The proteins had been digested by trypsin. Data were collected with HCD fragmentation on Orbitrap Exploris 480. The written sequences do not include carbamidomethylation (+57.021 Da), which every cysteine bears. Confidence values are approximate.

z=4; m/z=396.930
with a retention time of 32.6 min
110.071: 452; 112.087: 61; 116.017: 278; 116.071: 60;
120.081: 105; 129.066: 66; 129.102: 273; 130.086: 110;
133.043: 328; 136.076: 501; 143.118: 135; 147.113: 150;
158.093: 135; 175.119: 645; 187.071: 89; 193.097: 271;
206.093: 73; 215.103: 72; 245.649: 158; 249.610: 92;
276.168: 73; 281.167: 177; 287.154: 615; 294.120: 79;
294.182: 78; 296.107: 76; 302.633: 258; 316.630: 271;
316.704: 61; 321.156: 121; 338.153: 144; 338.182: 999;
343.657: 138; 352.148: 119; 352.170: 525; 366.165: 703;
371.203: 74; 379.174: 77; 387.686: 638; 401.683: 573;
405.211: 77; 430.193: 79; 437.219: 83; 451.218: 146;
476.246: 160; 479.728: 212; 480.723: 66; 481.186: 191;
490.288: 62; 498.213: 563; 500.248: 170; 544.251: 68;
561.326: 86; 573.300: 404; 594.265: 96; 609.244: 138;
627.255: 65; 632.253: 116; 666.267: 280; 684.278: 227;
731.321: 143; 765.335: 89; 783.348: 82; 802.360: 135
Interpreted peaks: 110.071 = imm H, 112.087 = imm R-NH3, 133.043 = imm C(cam), 136.076 = imm Y, 158.093 = y1-NH3, 175.119 = y1, 187.071 = GE internal, 215.103 = b2, 249.610 = y3++, 321.156 = y2-NH3, 338.182 = y2, 366.165 = b6++, 401.683 = b7++, 451.218 = b8++, 479.728 = b9++, 481.186 = y3-NH3, 498.213 = y3, 544.251 = b10++, 594.265 = b5, 609.244 = y4-H2O, 627.255 = y4, 666.267 = y5-H2O, 684.278 = y5, 731.321 = b6, 765.335 = y6-H2O, 783.348 = y6, 802.360 = b7
Best match: VDNHQHAVGECYR
Estimated probability: 99%
Lower-ranked matches: n/a
Chemical formula: C65H97N23O22S
Calculated monoisotopic mass: 1583.6899 Da
Matched intensity: 53%
Bond coverage: 9 of 12
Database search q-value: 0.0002
Residues the ladder does not order: V1-D2, N3-Q5